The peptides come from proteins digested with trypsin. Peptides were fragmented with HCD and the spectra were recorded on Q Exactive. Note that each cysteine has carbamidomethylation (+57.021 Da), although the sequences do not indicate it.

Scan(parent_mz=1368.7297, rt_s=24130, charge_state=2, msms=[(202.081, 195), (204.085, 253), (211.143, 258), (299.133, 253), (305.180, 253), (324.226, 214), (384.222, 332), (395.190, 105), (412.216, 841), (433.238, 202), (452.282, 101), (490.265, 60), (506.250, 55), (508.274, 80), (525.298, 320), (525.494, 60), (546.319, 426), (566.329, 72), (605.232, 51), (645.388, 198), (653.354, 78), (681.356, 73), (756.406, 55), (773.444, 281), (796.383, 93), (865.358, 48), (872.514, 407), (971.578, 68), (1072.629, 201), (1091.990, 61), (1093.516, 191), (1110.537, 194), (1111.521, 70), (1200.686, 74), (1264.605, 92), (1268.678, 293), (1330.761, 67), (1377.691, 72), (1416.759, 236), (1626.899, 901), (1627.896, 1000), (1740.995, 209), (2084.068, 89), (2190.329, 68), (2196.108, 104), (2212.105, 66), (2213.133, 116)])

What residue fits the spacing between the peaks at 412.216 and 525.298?
It works out to 113.082, which fits leucine or isoleucine (L/I) (residue mass 113.084).

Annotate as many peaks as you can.
202.081 -> b2 | 211.143 -> internal-PL | 299.133 -> b3 | 305.180 -> y3 | 324.226 -> internal-PLI | 384.222 -> a4 | 395.190 -> b4-NH3 | 412.216 -> b4 | 433.238 -> y4 | 452.282 -> internal-PLIQ | 508.274 -> b5-NH3 | 525.298 -> b5 | 546.319 -> y5 | 566.329 -> internal-PLIQN | 645.388 -> y6 | 653.354 -> b6 | 681.356 -> internal-PLIQND | 773.444 -> y7 | 872.514 -> y8 | 971.578 -> y9 | 1072.629 -> y10 | 1093.516 -> b10-NH3 | 1110.537 -> b10 | 1200.686 -> y11 | 1416.759 -> y13 | 1626.899 -> y15 | 1627.896 -> y15 isotope | 2084.068 -> y19

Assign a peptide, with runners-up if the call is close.
- SNPLIQNDDLPLSEQTVVQVLQSAK, near certain, 99%

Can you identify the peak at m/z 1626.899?
Peak at m/z 1626.899, assigned y15: the last 15 residues (PLSEQTVVQVLQSAK), charge 1+.

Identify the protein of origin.
Coatomer subunit zeta (TRIADDRAFT_63405, B3S8Q3, Trichoplax adhaerens), residues 150 to 174.

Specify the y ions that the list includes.
y3, y4, y5, y6, y7, y8, y9, y10, y11, y13, y15 and y19.